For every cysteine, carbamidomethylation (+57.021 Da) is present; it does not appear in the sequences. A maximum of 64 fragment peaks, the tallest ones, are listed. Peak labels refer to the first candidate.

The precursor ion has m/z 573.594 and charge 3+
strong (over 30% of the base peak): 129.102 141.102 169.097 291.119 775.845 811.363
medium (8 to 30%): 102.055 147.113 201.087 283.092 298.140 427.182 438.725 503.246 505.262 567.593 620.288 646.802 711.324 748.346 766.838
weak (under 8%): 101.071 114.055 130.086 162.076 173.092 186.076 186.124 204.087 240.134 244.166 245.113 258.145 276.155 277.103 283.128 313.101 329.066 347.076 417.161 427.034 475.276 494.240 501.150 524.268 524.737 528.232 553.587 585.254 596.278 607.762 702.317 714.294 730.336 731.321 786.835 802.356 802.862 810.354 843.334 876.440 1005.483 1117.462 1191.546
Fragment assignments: 101.071 = immonium Q, 102.055 = immonium E, 129.102 = y1-H2O, 130.086 = y1-NH3, 141.102 = a2, 147.113 = y1, 169.097 = b2, 173.092 = internal AE-CO, 201.087 = internal AE, 258.145 = y2-H2O, 276.155 = y2, 298.140 = b3, 417.161 = internal EETG, 427.182 = b4, 438.725 = y7++, 494.240 = y8-H2O++, 503.246 = y8++, 505.262 = y4, 528.232 = b5, 567.593 = precursor-H2O+++, 585.254 = b6, 596.278 = y10++, 607.762 = b11++, 620.288 = y5, 646.802 = y11++, 702.317 = y12-H2O++, 711.324 = y12++, 714.294 = b7, 730.336 = y6-H2O, 731.321 = y6-NH3, 748.346 = y6, 766.838 = y13-H2O++, 775.845 = y13++, 786.835 = b14++, 802.356 = y14-H2O++, 802.862 = y14-H2O++ iso1, 811.363 = y14++, 843.334 = b8, 876.440 = y7, 1005.483 = y8, 1191.546 = y10
Leading candidate: PAEETGEEKQDTQEK
How sure: 0.99
Share of listed intensity explained: 70%
Bonds covered: 13 of 14
Taxon: Homo sapiens
Measured neutral mass: 1717.760 Da

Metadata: The sample under study is from Homo sapiens. Experimental condition: material: cells; strain: 143B.TK- and its rho0 derivative (mixed); method: SILAC labelling, Q Exactive; silac mix: rho0 cells versus parental 143B.TK- cells; extract: TiO2 phosphopeptide enrichment. The spectra were recorded with HCD fragmentation.